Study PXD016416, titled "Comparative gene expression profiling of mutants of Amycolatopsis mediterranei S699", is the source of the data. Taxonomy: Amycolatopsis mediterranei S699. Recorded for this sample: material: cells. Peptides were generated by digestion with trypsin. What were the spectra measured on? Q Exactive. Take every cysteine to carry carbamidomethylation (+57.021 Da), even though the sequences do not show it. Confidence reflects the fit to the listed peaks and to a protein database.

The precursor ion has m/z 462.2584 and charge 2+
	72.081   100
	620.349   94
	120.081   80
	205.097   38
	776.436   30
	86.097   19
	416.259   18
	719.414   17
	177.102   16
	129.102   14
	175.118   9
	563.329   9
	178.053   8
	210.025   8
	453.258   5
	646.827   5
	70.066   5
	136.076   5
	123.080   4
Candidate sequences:
- FGVGFAAVR (high)
Mods: none
Formula: C44H66N12O10
Monoisotopic mass: 922.5025 Da
Precursor mass error: -0.3 ppm
Stretches of unproven order: A6-V8
Matched peaks: 175.118 y1, 416.259 y4, 563.329 y5, 620.349 y6, 719.414 y7, 776.436 y8, 205.097 b2, 177.102 a2, 72.081 Imm-V, 120.081 Imm-F